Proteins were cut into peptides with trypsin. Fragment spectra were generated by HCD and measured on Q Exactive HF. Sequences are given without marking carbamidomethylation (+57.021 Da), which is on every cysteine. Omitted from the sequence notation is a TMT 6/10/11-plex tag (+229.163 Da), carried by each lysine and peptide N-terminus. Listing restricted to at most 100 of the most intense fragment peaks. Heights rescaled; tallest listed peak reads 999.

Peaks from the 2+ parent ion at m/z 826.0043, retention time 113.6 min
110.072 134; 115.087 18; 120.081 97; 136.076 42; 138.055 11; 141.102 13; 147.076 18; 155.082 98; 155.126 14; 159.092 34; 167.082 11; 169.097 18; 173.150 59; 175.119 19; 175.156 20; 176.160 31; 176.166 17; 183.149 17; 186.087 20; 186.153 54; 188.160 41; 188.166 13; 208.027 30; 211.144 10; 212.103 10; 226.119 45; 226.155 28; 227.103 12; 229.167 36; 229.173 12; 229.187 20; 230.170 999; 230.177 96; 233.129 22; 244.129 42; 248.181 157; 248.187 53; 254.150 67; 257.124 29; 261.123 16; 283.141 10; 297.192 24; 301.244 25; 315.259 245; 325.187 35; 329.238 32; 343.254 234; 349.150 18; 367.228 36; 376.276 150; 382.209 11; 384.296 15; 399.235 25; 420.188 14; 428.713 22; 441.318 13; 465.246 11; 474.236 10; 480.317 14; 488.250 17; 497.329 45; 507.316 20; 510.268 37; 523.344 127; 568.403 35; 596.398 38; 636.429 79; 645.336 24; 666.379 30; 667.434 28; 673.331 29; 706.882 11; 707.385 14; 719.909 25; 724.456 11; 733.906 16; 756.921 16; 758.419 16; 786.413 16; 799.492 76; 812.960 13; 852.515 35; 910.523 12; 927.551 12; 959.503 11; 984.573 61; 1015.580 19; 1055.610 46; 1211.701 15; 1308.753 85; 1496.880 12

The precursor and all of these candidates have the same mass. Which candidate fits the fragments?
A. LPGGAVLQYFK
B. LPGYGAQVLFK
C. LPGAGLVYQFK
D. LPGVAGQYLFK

LPGVAGQYLFK (D). Match counts for b and y ions: 8 for A, 8 for B, 6 for C and 16 for D.

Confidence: 0.99
Marked peaks: 120.081 = imm F, 136.076 = imm Y, 230.170 = cleaved tag, 254.150 = int(PGV), 257.124 = int(AGQ), 315.259 = a1, 325.187 = int(PGVA), 343.254 = b1, 349.150 = int(GQY), 376.276 = y1, 382.209 = int(PGVAG), 420.188 = int(AGQY), 497.329 = b3, 510.268 = int(PGVAGQ), 523.344 = y2, 568.403 = a4, 596.398 = b4, 636.429 = y3, 667.434 = b5, 724.456 = b6, 799.492 = y4, 852.515 = b7, 910.523 = y5-NH3, 927.551 = y5, 984.573 = y6, 1015.580 = b8, 1055.610 = y7, 1211.701 = y9, 1308.753 = y10